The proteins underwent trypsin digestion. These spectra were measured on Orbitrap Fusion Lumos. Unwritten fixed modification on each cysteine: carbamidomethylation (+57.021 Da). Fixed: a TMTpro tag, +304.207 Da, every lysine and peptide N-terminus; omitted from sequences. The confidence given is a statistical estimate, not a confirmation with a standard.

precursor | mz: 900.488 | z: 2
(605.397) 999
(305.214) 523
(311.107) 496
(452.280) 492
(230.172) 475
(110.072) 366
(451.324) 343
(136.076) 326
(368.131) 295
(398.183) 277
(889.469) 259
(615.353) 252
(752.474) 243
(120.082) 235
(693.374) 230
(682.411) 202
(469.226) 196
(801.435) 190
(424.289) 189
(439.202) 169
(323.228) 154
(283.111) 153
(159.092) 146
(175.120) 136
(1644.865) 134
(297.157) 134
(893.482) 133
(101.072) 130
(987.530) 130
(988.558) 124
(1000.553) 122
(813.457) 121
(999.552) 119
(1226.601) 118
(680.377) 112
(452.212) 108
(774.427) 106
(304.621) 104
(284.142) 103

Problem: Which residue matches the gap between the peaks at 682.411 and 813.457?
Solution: The match is methionine (M): gap 131.046, residue mass 131.040.

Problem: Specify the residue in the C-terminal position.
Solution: K (lysine).

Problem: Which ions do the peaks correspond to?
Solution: y1 = 451.324, y4 = 682.411, y5 = 813.457, y7 = 999.552, b1 = 452.280, b2 = 615.353, b3 = 801.435, b5 = 987.530, a1 = 424.289, imm. F = 120.082, imm. Y = 136.076, imm. W = 159.092, cleaved tag = 305.214, y7 isotope = 1000.553

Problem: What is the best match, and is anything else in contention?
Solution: FYWSVMGSSK
Confidence: 99%